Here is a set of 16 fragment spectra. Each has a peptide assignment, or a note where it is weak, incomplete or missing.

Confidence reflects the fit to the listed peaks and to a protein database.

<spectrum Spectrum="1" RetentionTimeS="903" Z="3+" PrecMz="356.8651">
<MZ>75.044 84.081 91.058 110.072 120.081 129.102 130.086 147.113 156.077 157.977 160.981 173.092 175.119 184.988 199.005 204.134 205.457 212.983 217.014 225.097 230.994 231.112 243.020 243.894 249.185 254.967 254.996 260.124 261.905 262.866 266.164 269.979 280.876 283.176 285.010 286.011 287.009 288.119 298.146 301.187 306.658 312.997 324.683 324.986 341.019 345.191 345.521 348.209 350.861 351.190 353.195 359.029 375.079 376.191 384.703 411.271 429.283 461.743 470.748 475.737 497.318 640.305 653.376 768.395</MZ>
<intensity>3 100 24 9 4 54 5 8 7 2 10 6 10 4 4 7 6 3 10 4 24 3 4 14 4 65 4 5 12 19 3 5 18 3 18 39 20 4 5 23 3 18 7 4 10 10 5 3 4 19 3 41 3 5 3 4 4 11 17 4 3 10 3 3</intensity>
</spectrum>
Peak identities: y1 +K = 147.113, y2 +G = 204.134, y3 +P = 301.187, y4 +K = 429.283, y6 +SH = 653.376, y8(2+) +TE(cam) = 470.748, b5 = 640.305, b6 +K = 768.395, b6(2+) = 384.703, b8(2+) +PG = 461.743, y1-18 = 129.102, y1-17 = 130.086, y3-18 = 283.176, y4-18 = 411.271, b6-17(2+) = 376.191, parent-18(3+) = 350.861, parent-17(3+) = 351.190, K-17 immonium = 84.081, H immonium = 110.072
Matches:
#1 KTE(cam)SHKPGK (confidence 0.55)
#2 KTESH(cam)KPGK (confidence 0.15)
Too few site-determining ions to place the modification firmly.

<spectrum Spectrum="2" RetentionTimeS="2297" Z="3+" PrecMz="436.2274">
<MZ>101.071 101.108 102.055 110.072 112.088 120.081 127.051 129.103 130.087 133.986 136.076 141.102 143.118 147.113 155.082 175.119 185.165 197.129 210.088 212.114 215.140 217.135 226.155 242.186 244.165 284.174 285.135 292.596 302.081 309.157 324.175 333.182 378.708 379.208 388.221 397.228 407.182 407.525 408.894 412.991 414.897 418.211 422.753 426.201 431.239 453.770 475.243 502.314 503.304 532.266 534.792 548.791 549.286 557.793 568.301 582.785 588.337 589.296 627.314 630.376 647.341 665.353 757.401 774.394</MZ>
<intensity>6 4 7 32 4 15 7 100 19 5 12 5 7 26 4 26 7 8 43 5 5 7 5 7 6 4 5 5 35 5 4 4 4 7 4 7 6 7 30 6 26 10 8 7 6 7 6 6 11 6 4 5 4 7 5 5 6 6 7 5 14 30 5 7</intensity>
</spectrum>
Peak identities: y1 +K = 147.113, y2 +H = 284.174, y3 +F = 431.239, y4 +H = 568.301, y5 +P = 665.353, y5(2+) = 333.182, y6(2+) +K = 397.228, y7(2+) +L = 453.770, y8(2+) +V = 503.304, b3 +N(-nh3)GM(ox) = 302.081, y1-18 = 129.103, y1-17 = 130.087, a2 = 127.051, parent-64(3+) = 414.897, K immonium = 101.108, H immonium = 110.072, F immonium = 120.081
Matches:
#1 N(-nh3)GM(ox)VLKPHFHK (confidence 0.75)

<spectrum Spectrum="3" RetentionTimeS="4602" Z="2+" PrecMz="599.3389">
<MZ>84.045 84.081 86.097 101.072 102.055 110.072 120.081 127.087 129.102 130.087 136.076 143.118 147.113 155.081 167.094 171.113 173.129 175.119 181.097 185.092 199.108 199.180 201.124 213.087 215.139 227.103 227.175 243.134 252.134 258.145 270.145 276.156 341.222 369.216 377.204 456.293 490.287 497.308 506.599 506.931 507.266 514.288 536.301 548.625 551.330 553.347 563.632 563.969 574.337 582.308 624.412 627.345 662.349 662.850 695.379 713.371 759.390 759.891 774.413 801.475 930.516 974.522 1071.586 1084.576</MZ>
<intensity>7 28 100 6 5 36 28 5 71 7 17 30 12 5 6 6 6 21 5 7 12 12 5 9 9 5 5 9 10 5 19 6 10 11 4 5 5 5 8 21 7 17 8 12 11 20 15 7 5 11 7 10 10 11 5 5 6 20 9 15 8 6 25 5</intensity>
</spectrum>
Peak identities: y1 +K = 147.113, y2 +E = 276.156, y7 = 801.475, y8 +E = 930.516, y9(2+) +P = 514.288, b2 +LG = 171.113, y1-18 = 129.102, y1-17 = 130.087, y2-18 = 258.145, a2 = 143.118, E-18 immonium = 84.045, K-17 immonium = 84.081, L/I immonium = 86.097, E immonium = 102.055
Matches:
#1 LGPEGLELIEK (confidence 0.95)

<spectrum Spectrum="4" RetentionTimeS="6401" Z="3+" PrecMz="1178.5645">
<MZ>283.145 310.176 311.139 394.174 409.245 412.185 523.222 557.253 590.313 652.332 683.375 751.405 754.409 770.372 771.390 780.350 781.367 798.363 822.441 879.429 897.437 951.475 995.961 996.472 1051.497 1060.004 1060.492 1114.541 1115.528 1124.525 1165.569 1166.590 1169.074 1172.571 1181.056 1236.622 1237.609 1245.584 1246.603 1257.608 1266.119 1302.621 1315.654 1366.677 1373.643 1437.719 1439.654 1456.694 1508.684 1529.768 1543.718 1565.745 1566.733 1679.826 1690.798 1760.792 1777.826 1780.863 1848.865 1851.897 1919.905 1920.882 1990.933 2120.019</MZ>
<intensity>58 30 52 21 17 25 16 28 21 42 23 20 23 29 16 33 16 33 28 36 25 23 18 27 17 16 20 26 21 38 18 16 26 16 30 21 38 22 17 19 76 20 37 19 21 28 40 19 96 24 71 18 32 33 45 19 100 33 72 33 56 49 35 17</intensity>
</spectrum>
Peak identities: y13(2+) = 771.390, b16 = 1920.882, b18 +AQ = 2120.019, y19-17(2+) = 1114.541, parent-17(3+) = 1172.571
Matches:
#1 GN(deam)AFPEIFYTFLQPYMAQFAKETFLSADER via the M+1 peak (confidence 0.25)

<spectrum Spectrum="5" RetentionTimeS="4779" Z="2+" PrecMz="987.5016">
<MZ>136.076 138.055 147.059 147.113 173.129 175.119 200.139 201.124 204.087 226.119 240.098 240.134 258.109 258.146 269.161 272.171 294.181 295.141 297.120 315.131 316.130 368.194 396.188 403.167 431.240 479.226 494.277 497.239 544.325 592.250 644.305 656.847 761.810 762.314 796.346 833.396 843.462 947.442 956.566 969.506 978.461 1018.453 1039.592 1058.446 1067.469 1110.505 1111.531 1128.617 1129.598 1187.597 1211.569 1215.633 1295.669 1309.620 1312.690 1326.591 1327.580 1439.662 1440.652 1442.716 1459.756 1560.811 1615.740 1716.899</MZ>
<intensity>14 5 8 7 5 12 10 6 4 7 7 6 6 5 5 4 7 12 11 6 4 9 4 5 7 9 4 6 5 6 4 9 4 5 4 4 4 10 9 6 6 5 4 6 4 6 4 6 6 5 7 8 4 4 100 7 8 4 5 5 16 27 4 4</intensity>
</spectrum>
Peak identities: y1 +R = 175.119, y6 = 843.462, y7 +I = 956.566, y9 +GD = 1128.617, y10 +S = 1215.633, y11 +P = 1312.690, y11(2+) = 656.847, y12 +F = 1459.756, y13 +T = 1560.811, y15 +GV = 1716.899, b2 +EQ = 258.109, b3 +G = 315.131, b10 = 1018.453, y11-17 = 1295.669, y12-17 = 1442.716, b2-18 = 240.098, b3-18 = 297.120, b4-18 = 396.188, b5-18 = 497.239, b6-18 = 644.305, internal-VT-28 = 173.129, internal-VT = 201.124, internal-GVT-18 = 240.134, internal-GVT = 258.146
Matches:
#1 EQGVTFPSGDIQE(cam)QLIR (confidence 0.70)

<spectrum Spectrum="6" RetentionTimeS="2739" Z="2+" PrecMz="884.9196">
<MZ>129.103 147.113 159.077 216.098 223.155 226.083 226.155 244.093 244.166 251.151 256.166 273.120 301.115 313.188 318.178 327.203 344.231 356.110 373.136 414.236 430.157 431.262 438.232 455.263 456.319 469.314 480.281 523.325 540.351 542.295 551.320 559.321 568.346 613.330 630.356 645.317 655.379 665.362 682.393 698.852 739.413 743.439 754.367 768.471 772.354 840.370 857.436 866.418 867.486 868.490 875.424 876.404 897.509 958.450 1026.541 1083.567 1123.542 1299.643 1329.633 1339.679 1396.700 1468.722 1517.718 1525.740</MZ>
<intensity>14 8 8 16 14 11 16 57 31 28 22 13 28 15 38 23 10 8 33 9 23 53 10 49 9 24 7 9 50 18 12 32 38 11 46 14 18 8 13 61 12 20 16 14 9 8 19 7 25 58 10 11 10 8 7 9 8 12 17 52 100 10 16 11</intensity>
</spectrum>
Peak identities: y1 +K = 147.113, y2 +P = 244.166, y4 +PK = 469.314, y5 +A = 540.351, y6 +D = 655.379, y8 +EI = 897.509, y9 +E(cam) = 1083.567, y11 +SE = 1299.643, y12 +P = 1396.700, y12(2+) = 698.852, y13 +E = 1525.740, b2 +NE = 244.093, b3 +E = 373.136, y1-18 = 129.103, y2-18 = 226.155, y5-17 = 523.325, y13-18(2+) = 754.367, b2-18 = 226.083, b3-17 = 356.110, a2 = 216.098, parent-17(2+) = 876.404
Matches:
#1 NEEPSEE(cam)EIDAPKPK (confidence 0.50)
#2 NEEPSE(cam)EEIDAPKPK (confidence 0.20)
Too few site-determining ions to place the modification firmly.

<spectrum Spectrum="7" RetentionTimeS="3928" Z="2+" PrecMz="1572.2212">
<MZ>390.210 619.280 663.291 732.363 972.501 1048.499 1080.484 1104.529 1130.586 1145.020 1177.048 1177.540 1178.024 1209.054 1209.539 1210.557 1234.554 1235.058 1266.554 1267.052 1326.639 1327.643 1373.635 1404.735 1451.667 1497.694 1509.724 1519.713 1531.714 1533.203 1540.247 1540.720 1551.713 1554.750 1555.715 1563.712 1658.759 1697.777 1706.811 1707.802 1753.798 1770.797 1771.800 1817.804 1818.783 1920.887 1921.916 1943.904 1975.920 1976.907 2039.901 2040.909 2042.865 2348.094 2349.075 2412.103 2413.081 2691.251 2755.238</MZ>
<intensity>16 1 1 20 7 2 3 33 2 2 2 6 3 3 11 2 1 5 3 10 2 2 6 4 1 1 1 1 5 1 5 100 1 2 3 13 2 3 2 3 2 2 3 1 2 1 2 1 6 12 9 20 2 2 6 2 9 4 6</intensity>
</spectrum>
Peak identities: y4 = 390.210, y7 +GGD = 619.280, y8 +L = 732.363, y12 = 1104.529, y15 +PGN(deam) = 1373.635, y19 = 1817.804, y25(2+) = 1209.054, y26(2+) +D = 1266.554, y30(2+) = 1451.667, b13 = 1326.639, b17 = 1770.797, b20 +PGN(deam) = 2039.901, b24 = 2412.103, y25-64(2+) = 1177.048, y26-64(2+) = 1234.554, b17-64 = 1706.811, b17-17 = 1753.798, parent-17(2+) = 1563.712, b13 M+1 = 1327.643, b17-64 M+1 = 1707.802, b17 M+1 = 1771.800, b20 M+1 = 2040.909
Matches:
#1 LQAALDDEEAGGRPAM(ox)EPGN(deam)GSLDLGGDSAGR (confidence 0.90)

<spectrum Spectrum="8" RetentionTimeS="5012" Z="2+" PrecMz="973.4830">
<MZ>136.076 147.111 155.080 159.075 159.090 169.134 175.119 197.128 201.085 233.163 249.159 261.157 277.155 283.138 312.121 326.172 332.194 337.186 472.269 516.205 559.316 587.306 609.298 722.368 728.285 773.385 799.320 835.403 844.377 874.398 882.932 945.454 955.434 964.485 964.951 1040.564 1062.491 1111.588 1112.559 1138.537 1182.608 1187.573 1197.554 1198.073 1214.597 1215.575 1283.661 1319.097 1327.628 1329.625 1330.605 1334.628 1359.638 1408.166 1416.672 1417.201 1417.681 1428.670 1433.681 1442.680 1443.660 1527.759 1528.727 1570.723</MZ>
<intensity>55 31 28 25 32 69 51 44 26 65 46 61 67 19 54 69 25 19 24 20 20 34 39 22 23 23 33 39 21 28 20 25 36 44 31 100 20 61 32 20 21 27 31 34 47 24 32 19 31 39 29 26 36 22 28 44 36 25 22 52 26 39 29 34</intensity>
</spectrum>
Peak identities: y1 +K = 147.111, y2 +N = 261.157, y3 +A = 332.194, y6 +PTG = 587.306, y10 = 1111.588, y12 +TD = 1327.628, y13 +D = 1442.680, y14 +Q = 1570.723, y15(2+) +V = 835.403, b2 +YL = 277.155, b11 = 1359.638, y9-17(2+) = 472.269, y16-18(2+) = 882.932, a2 = 249.159, parent-18(2+) = 964.485, parent-17(2+) = 964.951, Y immonium = 136.076
Matches:
#1 YLVQDTDEFILPTGANK, carrying a sodium ion in place of a proton (+21.982 Da) at an undetermined site (confidence 0.90)

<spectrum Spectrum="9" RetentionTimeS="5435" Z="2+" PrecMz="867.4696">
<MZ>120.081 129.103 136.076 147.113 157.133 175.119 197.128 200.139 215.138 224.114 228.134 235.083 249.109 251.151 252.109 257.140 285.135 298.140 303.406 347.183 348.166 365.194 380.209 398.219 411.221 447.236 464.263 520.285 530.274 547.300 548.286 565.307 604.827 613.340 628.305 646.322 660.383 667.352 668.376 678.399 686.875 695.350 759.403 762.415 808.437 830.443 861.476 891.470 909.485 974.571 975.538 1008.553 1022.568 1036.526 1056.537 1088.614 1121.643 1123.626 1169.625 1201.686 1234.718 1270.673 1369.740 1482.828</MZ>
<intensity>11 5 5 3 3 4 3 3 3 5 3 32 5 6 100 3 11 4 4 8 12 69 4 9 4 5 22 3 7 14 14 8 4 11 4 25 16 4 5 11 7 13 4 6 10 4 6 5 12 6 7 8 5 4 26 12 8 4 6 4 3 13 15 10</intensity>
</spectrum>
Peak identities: y2 +TE = 249.109, y5 +HFL = 646.322, y6 +I = 759.403, y7 +A = 830.443, y9 +PE = 1056.537, y10 +L = 1169.625, y11 +T = 1270.673, y12 +V = 1369.740, y13 +L = 1482.828, b2 +NH = 252.109, b3 +L = 365.194, b4 +V = 464.263, b5 +T = 565.307, b6 +L = 678.399, b9 +PEA = 975.538, b10 +I = 1088.614, b11(2+) +H = 613.340, b12(2+) +F = 686.875, y5-18 = 628.305, b2-17 = 235.083, b3-18 = 347.183, b3-17 = 348.166, b4-17 = 447.236, b5-18 = 547.300, b5-17 = 548.286, b6-18 = 660.383, b11-17(2+) = 604.827, a2 = 224.114, internal-TL-18 = 197.128, internal-TL = 215.138, internal-HL = 251.151, internal-HF-28 = 257.140, internal-HF = 285.135, internal-PEA = 298.140, internal-IHF = 398.219, internal-PEAIHF = 695.350, F immonium = 120.081
Matches:
#1 NHLVTLPEAIHFLTE (confidence 0.99)

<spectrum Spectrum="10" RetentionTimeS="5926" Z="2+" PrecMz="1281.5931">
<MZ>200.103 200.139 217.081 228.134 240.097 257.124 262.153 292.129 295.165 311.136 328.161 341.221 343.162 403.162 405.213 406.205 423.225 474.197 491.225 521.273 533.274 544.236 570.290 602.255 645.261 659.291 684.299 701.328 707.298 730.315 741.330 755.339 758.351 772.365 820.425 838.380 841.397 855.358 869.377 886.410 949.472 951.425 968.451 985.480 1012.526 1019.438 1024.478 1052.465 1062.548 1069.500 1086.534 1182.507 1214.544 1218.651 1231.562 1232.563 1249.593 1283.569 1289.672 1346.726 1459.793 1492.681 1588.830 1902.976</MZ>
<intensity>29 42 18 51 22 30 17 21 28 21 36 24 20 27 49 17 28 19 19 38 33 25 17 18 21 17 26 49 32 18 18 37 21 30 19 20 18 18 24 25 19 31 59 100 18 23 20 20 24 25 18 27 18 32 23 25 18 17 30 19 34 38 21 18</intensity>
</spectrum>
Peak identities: y2 +YL = 295.165, y3 +Q = 423.225, y8 = 1024.478, b2 +NI = 228.134, b3 +L = 341.221, b5 +DN = 570.290, b6 +M = 701.328, b7 +A = 772.365, b8 +N = 886.410, b9 +V = 985.480, b10 +T = 1086.534, b11 +Y = 1249.593, y3-18 = 405.213, y4-18 = 533.274, b6-17 = 684.299, b7-17 = 755.339, b8-17 = 869.377, b9-17 = 968.451, b10-17 = 1069.500, b11-17 = 1232.563, a2 = 200.139, internal-AQ = 200.103, internal-SE = 217.081, internal-QQ = 257.124, internal-QY = 292.129, internal-AQQ = 328.161, internal-LDN = 343.162, internal-WSE = 403.162, internal-WSEA = 474.197, internal-AQQY = 491.225
Matches:
#1 NILDNMANVTYSTTWSEAQQYL (confidence 0.99)

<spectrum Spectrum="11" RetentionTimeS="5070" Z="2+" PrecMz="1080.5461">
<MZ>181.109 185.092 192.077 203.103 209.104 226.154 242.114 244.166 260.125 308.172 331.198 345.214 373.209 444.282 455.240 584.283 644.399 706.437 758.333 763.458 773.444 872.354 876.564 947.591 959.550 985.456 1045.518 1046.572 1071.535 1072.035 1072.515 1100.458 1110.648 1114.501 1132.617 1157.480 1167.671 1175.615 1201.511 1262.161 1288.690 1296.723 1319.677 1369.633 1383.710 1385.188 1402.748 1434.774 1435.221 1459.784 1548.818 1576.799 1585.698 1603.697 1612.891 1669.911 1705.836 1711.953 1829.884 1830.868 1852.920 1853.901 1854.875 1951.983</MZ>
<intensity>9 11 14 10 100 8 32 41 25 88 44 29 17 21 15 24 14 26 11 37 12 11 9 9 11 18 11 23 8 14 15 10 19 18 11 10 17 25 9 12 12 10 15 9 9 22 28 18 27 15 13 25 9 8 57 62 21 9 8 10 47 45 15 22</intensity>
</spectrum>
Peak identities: y2 +PK = 244.166, y3 +S = 331.198, y4 +I = 444.282, y6 +SI = 644.399, y7 +E = 773.444, y9 +SV = 959.550, y10 +S = 1046.572, y11 +E = 1175.615, y12 +L = 1288.690, y13 +N = 1402.748, y14 +C(pam) = 1576.799, y15 +E = 1705.836, y16 +F = 1852.920, y17 +V = 1951.983, b2 +AH = 209.104, b3 +V = 308.172, b4 +F = 455.240, b5 +E = 584.283, b6 +C(pam) = 758.333, b8 +NL = 985.456, b9 +E = 1114.501, b14 = 1603.697, b16 +II = 1829.884, y2-18 = 226.154, b12-18 = 1369.633, b14-18 = 1585.698, a2 = 181.109, parent-18(2+) = 1071.535, parent-17(2+) = 1072.035, internal-SP = 185.092
Matches:
#1 AHVFEC(pam)NLESSVESIISPK (confidence 0.90)

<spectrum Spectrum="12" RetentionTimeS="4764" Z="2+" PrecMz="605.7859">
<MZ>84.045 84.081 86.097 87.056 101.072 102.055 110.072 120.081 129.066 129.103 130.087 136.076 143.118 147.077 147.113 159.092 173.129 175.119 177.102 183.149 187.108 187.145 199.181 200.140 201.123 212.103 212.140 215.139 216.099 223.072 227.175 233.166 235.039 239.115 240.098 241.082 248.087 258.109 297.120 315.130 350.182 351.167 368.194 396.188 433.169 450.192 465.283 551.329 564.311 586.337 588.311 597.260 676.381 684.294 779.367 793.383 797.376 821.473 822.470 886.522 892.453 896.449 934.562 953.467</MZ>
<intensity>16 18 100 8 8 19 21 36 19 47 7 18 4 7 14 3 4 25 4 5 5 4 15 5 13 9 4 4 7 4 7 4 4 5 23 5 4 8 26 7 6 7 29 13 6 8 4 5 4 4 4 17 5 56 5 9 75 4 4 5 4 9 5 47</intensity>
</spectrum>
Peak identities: y1 +K = 147.113, y6 = 797.376, y7 +V = 896.449, y8 +G = 953.467, b2 +QE = 258.109, b3 +G = 315.130, y1-18 = 129.103, y1-17 = 130.087, y6-18 = 779.367, b2-18 = 240.098, b2-17 = 241.082, b3-18 = 297.120, b4-18 = 396.188, a1 = 101.072, parent-17(2+) = 597.260, E-18 immonium = 84.045, K-17 immonium = 84.081, E immonium = 102.055
Matches:
#1 QEGVSTKC(pam)C(cam)K (confidence 0.35)

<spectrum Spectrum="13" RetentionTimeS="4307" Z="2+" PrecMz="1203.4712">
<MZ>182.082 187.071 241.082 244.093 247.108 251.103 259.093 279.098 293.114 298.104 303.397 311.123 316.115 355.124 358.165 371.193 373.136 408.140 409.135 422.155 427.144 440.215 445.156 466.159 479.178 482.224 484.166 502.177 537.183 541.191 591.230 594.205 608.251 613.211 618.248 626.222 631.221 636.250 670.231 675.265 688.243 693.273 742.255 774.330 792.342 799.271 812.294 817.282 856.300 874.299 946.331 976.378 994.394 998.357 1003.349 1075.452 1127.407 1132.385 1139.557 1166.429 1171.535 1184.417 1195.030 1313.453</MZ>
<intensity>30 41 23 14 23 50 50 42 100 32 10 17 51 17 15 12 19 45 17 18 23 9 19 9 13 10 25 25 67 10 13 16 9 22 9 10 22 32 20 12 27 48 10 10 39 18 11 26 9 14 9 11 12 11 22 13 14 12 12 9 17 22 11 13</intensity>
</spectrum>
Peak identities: y1 +Y = 182.082, y2 +E = 311.123, y6 = 812.294, y8 +GE = 998.357, y9 +E = 1127.407, y10 +G = 1184.417, y11 +E = 1313.453, b2 +DY = 279.098, b3 +E = 408.140, b4 +E = 537.183, b5 +V = 636.250, b6 +G = 693.273, b7 +V = 792.342, b9 +DS = 994.394, y2-18 = 293.114, y3-18 = 422.155, y4-18 = 479.178, b6-18 = 675.265, b7-18 = 774.330, b9-18 = 976.378, b10-18 = 1075.452, a2 = 251.103, internal-EG = 187.071, internal-EE-18 = 241.082, internal-GEG = 244.093, internal-EE = 259.093, internal-EE(cam)-18 = 298.104, internal-EE(cam) = 316.115, internal-GEE(cam)-18 = 355.124, internal-VGVD = 371.193, internal-GEE(cam) = 373.136, internal-EE(cam)E-18 = 427.144, internal-EE(cam)E = 445.156, internal-EGEE(cam) = 502.177
Matches:
#1 DYEEVGVDSVEGEGEE(cam)EGEEY (confidence 0.50)
#2 DYEEVGVDSVEGEGEEE(cam)GEEY (confidence 0.15)
Too few site-determining ions to place the modification firmly.

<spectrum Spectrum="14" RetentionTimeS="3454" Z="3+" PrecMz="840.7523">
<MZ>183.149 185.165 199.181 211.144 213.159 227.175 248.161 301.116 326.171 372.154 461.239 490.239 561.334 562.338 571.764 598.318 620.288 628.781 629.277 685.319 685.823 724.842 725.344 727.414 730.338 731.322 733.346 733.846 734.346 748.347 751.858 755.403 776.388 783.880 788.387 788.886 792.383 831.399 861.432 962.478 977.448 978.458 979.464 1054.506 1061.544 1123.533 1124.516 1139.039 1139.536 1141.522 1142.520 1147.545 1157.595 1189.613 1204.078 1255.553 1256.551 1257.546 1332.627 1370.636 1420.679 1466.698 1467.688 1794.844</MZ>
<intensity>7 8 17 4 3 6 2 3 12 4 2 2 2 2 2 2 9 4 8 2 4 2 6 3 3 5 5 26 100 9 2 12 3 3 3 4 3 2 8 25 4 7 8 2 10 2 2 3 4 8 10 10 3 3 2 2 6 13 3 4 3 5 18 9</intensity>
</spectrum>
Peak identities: y5 = 620.288, y6 +Q = 748.347, y7 +I = 861.432, y8 +T = 962.478, y9 +V = 1061.544, y10 +Q = 1189.613, y12 +GC(pam) = 1420.679, y13(2+) +Y = 792.383, y15 +PN = 1794.844, y18(2+) +NAK = 1054.506, y20(2+) +GE = 1147.545, y21(2+) +L = 1204.078, b2 +IL = 227.175, b6 = 598.318, b11 = 1157.595, y6-18 = 730.338, y6-17 = 731.322, y20-17(2+) = 1139.039, a2 = 199.181, internal-GEN = 301.116, internal-GENA = 372.154, y20-17(2+) M+1 = 1139.536
Matches:
#1 ILGENAKPNYGC(pam)QVTIQSEQEK (confidence 0.90)

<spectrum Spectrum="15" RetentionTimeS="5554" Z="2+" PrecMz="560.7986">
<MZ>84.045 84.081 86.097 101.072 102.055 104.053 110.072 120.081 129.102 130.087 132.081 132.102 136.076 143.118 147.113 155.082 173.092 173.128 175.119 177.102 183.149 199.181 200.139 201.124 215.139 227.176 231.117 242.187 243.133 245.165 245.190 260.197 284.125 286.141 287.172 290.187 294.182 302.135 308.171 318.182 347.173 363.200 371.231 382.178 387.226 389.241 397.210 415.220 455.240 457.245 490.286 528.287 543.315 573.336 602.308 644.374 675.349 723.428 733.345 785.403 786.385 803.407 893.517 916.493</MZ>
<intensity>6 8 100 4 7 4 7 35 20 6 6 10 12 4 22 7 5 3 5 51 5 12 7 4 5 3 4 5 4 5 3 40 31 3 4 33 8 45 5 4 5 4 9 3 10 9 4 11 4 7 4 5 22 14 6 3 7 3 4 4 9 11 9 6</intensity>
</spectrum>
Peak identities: y1 +K = 147.113, y2 +F = 294.182, y3 +Y = 457.245, y4 +A = 528.287, y5 +F = 675.349, y6 +Q = 803.407, y7 +L = 916.493, b2 +(cam)-FL = 318.182, y1-18 = 129.102, y1-17 = 130.087, y6-17 = 786.385, a1 = 177.102, a2 = 290.187, internal-QFA = 347.173, internal-FAY = 382.178, Q-17 immonium = 84.045, K-17 immonium = 84.081, L/I immonium = 86.097, Q immonium = 101.072, F immonium = 120.081, Y immonium = 136.076
Matches:
#1 (cam)-FLQFAYFK (confidence 0.70)

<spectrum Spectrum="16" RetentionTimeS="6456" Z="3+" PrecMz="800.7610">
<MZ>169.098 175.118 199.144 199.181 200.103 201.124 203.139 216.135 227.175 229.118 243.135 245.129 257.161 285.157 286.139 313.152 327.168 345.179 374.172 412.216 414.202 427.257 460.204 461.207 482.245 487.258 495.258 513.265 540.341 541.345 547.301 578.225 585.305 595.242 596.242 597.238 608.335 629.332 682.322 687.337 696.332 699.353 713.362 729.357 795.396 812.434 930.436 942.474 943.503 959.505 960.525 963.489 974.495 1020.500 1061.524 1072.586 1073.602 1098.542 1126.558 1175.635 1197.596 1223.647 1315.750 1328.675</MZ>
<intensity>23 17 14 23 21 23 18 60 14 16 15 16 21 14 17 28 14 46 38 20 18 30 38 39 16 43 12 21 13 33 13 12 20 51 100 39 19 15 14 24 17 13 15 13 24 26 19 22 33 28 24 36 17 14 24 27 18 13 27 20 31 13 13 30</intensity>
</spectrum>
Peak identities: y2 +AL = 203.139, y9 = 974.495, y10 +S = 1061.524, y13 +PAV = 1328.675, b2 +VE = 229.118, b3 +G = 286.139, b5 +LW = 585.305, b6 +N = 699.353, b7 +L = 812.434, b8 +F = 959.505, b9 +L = 1072.586, b18(2+) = 960.525, b6-17 = 682.322, b7-17 = 795.396, b8-17 = 942.474, b11-17 = 1223.647, b21-17(2+) = 1126.558, a2 = 201.124, internal-SGLS = 345.179
Matches:
#1 VEGLWNLFLPAVSGLSHVDYAL (confidence 0.99)

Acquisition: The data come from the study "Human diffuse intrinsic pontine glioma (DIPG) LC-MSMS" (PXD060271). organism=Homo sapiens. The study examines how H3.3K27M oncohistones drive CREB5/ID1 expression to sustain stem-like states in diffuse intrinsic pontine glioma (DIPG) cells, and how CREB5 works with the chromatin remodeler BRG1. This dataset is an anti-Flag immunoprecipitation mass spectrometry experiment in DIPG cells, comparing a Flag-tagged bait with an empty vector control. Recorded for this sample: material: cells; extract: anti-Flag immunoprecipitation. Protease for the digest: trypsin. Instrument: Q Exactive HF (fragmentation by HCD).